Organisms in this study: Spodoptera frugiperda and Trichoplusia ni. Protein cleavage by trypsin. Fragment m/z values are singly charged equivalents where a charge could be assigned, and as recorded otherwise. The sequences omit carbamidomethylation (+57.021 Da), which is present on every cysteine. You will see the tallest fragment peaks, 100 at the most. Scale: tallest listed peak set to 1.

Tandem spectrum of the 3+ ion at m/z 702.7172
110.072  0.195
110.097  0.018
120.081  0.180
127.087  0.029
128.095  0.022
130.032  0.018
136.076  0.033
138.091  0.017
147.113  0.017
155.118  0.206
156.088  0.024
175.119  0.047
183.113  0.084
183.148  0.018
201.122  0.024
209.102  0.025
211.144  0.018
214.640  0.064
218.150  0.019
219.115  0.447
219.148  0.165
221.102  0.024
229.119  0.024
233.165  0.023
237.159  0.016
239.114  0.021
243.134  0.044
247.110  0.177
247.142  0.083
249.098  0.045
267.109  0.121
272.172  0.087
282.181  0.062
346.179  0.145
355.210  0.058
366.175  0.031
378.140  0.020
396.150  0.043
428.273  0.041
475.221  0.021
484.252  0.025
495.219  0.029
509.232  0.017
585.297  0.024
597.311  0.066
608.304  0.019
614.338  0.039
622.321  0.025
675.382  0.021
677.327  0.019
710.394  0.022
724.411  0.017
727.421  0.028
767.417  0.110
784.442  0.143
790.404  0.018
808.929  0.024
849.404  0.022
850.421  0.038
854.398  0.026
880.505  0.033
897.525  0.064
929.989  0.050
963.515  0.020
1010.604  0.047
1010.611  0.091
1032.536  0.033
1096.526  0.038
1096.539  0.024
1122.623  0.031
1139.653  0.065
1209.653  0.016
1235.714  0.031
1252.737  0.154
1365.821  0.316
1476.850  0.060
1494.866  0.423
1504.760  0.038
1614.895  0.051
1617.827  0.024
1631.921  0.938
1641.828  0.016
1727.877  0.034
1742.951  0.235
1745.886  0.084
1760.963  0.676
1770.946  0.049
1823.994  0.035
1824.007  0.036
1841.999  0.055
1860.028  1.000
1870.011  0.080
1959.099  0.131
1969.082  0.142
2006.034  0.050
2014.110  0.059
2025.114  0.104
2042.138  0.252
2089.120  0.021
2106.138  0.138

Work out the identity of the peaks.
175.119 y1 +R
272.172 y2 +P
428.273 y3 +R
214.640 y3^2+
614.338 y5 +GE
727.421 y6 +L
784.442 y7 +G
897.525 y8 +L
1010.611 y9 +L
1139.653 y10 +E
1252.737 y11 +L
1365.821 y12 +I
1494.866 y13 +E
1631.921 y14 +H
1760.963 y15 +E
1860.028 y16 +V
1959.099 y17 +V
247.110 b2 +M(+15.99)V
346.179 b3 +V
475.221 b4 +E
484.252 b8^2+
1096.539 b9 +E
597.311 y5-NH3
710.394 y6-NH3
355.210 y6-H2O^2+
767.417 y7-NH3
880.505 y8-NH3
1122.623 y10-NH3
1235.714 y11-NH3
1476.850 y13-H2O
1614.895 y14-NH3
1742.951 y15-H2O
183.113 b2-CH4SO
282.181 b3-CH4SO
677.327 b6-CH4SO
790.404 b7-CH4SO
1032.536 b9-CH4SO
219.115 a2
2106.138 precursor
201.122 internal VE-CO
229.119 internal VE
239.114 internal EH-CO
243.134 internal EI
249.098 internal EH-H2O
267.109 internal EH
366.175 internal VEH
378.140 internal EHE-H2O
396.150 internal EHE
495.219 internal VEHE
509.232 internal EHEI
110.072 imm. H

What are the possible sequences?
M(+15.99)VVEHEILELLGLGERPR (almost certain)

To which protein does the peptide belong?
Protein 60A (LOC126910825, A0A2H1WH31, Spodoptera frugiperda), residues 48 to 65 (shared; other genes: 1).

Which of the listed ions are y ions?
y1, y2, y3, y5, y6, y7, y8, y9, y10, y11, y12, y13, y14, y15, y16 and y17.

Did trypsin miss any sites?
Missed cleavages: none.

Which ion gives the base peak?
Peak m/z 1860.028 -> y16: the last 16 residues (VEHEILELLGLGERPR), charge 1+.